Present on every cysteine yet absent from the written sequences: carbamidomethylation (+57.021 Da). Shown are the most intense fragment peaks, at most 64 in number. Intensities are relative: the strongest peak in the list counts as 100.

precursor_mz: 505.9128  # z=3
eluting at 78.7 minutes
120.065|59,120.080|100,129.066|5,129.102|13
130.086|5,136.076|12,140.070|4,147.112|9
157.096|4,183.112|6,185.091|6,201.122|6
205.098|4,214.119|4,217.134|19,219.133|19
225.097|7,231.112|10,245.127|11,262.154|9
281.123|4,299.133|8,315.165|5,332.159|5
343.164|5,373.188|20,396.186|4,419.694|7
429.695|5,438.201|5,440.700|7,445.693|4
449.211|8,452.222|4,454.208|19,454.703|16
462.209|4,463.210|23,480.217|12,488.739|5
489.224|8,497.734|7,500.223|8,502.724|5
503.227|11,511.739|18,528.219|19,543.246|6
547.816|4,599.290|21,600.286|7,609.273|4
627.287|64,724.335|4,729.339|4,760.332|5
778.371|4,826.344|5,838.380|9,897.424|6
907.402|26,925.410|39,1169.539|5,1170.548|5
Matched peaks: 120.07 -> y1 +T; 219.13 -> y2 +V; 205.10 -> b2 +FG; 528.22 -> b5 +GEH; 627.29 -> b6 +V; 724.34 -> b7 +P; 838.38 -> b8 +N; 419.69 -> b8(2+); 925.41 -> b9 +S; 463.21 -> b9(2+); 511.74 -> b10(2+) +P; 1169.54 -> b11 +F; 201.12 -> y2-H2O; 609.27 -> b6-H2O; 907.40 -> b9-H2O; 454.21 -> b9-H2O(2+); 503.23 -> b10-NH3(2+); 500.22 -> a5; 599.29 -> a6; 897.42 -> a9; 157.10 -> internal-SP-CO; 185.09 -> internal-SP; 217.13 -> internal-PF-CO; 245.13 -> internal-PF; 281.12 -> internal-PNS-H2O; 299.13 -> internal-PNS; 332.16 -> internal-SPF; 373.19 -> internal-PFQ; 396.19 -> internal-PNSP; 120.08 -> immonium F; 1170.55 -> b11 iso1
Best match: FGGEHVPNSPFQVT, 99%
Elemental formula: C69H98N18O21
Monoisotopic mass: 1514.7154 Da
Error: +0.8 ppm
Intensity explained: 72%
Bonds covered: 10 of 13
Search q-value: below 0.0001
Protein: Filamin-A (FLNA, P21333)
Location: 1726-1739
Species: Homo sapiens
Precursor neutral mass: 1514.717 Da
Order not shown by the fragments: F1-G2, G3-H5

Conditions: The biological material was derived from Homo sapiens. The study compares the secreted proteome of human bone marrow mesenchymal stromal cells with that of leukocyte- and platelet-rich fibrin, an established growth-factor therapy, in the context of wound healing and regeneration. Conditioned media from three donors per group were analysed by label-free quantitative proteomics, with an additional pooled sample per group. Sample details: material: L-PRF conditioned medium; extract: conditioned medium, 3 kDa ultrafiltration. Cleaved with trypsin. Instrument: LTQ Orbitrap Elite; fragmentation: HCD.